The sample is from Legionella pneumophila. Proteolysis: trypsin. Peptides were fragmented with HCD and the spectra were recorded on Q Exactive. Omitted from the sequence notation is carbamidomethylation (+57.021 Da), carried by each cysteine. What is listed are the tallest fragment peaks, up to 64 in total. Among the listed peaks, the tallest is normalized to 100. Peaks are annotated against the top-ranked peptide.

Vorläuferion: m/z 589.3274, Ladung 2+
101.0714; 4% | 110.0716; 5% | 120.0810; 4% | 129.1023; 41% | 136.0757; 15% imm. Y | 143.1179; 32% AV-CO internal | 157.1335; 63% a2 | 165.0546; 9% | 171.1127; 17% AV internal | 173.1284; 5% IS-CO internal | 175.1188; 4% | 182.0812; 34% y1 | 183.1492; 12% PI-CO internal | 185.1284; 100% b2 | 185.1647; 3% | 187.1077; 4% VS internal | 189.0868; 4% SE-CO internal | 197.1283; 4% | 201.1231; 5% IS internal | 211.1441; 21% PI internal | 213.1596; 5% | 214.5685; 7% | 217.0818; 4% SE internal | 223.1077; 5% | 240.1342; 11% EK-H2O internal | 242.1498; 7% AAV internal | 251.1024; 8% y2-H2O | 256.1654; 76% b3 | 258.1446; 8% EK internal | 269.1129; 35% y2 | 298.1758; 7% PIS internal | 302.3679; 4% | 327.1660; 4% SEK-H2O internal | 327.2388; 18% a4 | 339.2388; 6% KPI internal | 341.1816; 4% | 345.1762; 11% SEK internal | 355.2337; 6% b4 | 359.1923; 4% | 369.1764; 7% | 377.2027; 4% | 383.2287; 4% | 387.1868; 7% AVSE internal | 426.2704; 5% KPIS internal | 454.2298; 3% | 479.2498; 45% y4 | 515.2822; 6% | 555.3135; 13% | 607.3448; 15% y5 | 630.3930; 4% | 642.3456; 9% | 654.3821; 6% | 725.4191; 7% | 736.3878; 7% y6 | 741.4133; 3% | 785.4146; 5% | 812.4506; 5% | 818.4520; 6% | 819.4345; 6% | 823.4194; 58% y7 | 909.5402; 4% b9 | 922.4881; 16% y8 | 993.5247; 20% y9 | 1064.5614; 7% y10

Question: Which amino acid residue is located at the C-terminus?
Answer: Y (tyrosine).

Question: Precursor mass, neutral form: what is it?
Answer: 1176.640 Da, obtained as 2 × (m/z − 1.00728).

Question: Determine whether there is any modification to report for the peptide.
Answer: No, there is none to report.

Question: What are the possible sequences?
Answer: LAAVSEKPISY [secure, 99%]

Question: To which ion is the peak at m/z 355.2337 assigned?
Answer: m/z 355.2337 is assigned as b4, that is, the first 4 residues (LAAV), charge 1+.